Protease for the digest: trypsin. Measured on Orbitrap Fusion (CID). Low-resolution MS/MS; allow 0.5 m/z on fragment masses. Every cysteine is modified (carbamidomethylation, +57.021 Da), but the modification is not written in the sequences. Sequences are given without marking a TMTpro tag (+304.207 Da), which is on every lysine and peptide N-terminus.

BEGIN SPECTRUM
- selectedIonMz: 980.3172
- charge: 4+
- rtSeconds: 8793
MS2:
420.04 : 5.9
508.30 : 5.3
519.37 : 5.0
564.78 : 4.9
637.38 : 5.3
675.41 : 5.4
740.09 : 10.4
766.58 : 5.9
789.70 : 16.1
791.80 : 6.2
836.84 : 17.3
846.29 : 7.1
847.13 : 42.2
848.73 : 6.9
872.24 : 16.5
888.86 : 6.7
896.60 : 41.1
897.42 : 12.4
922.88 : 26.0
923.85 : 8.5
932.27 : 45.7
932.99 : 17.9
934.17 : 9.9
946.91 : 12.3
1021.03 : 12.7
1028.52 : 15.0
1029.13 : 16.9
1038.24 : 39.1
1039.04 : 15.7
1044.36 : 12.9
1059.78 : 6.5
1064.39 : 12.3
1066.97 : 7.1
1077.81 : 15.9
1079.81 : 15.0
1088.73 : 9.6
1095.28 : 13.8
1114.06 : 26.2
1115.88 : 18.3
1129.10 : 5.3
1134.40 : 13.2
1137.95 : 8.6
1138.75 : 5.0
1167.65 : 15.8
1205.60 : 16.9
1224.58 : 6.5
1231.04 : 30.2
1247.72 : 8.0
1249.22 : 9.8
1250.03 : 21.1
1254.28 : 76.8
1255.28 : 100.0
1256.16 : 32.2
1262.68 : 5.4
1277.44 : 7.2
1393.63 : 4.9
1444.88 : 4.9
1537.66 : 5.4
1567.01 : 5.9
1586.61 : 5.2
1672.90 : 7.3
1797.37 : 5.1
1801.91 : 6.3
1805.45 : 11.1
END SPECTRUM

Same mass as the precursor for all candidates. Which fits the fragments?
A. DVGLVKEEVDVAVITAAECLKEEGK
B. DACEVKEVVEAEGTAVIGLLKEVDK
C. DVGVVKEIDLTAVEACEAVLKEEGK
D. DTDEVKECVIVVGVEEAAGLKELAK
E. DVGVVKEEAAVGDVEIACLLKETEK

A: DVGLVKEEVDVAVITAAECLKEEGK.

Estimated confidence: firm
Peaks accounted for:
508.30 → y2
637.38 → y3
766.58 → y4
836.84 → y9^2
872.24 → y10^2
1028.52 → y13^2
1064.39 → y14^2
1114.06 → y15^2
1044.36 → y20^3
1134.40 → y23^3
519.37 → b2
675.41 → b7^2
740.09 → b8^2
789.70 → b9^2
847.13 → b10^2
896.60 → b11^2
932.27 → b12^2
1038.24 → b14^2
1088.73 → b15^2
1224.58 → b18^2
1137.95 → b23^3
1079.81 → b15-H2O^2
922.88 → y11^2 or b12-H2O^2